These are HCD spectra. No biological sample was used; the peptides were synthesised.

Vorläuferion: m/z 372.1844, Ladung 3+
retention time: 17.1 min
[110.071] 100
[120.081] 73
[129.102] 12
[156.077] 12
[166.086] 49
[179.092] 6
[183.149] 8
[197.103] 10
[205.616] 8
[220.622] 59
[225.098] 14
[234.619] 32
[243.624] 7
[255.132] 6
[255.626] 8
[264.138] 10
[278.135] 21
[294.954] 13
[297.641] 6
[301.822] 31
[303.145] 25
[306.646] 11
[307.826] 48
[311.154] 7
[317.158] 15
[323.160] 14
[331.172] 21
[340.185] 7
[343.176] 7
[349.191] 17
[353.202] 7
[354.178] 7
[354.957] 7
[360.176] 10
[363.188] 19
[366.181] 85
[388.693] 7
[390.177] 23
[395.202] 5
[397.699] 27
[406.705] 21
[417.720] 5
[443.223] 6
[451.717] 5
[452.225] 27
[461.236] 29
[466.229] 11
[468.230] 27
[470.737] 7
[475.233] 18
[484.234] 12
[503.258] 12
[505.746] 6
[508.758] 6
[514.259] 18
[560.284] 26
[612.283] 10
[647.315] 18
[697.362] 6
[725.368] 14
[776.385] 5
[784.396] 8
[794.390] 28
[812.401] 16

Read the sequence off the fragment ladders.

The precursor has m/z 372.1844 and charge 3+, which gives a neutral mass of 1113.531 Da.

y series, C-terminal residue first, counted from water plus a proton (19.018):
y1 166.086: +147.068 = F
y2 303.145: +137.059 = H
y3 390.177: +87.032 = S
y4 503.258: +113.081 = L/I
y5 560.284: +57.026 = G
y6 647.315: +87.031 = S
Step from the final y ion to the whole peptide (MH+): 467.22 = a stretch that the mass alone does not identify

b ladder as read from the N-terminus, with a proton (1.007) as the base:
b? 331.172: +330.165 = a stretch that the mass alone does not identify
b? 468.230: +137.058 = H
b? 612.283: +144.053 = a gap that could be G + S
b? 725.368: +113.085 = L/I
b? 812.401: +87.033 = S
MH+ less water exceeds the last b ion by 284.13, corresponding to a gap that could be F + H

These singly charged ions give only part of the sequence: [gap 330.165]HSGLSHF. I and L are not distinguished.

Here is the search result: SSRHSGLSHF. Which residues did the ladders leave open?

330.165 = SSR (calculated 330.165)
The whole peptide comes to 1113.532 Da, against 1113.531 measured.

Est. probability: 99%
What each peak is: immonium H 110.071 | immonium F 120.081 | y1 166.086 | int(HS-CO) 197.103 | int(HS) 225.098 | b4(2+) 234.619 | b5(2+) 278.135 | b6-H2O(2+) 297.641 | y2 303.145 | b6(2+) 306.646 | b3 331.172 | y9(3+) 343.176 | b7-H2O(2+) 354.178 | b7(2+) 363.188 | prec-H2O(3+) 366.181 | y3 390.177 | int(HSGL) 395.202 | b8-H2O(2+) 397.699 | b8(2+) 406.705 | b9-H2O(2+) 466.229 | b4 468.230 | y8(2+) 470.737 | b9(2+) 475.233 | y4 503.258 | y9-NH3(2+) 505.746 | y9(2+) 514.259 | y5 560.284 | b6 612.283 | y6 647.315 | b7 725.368 | b8-H2O 794.390 | b8 812.401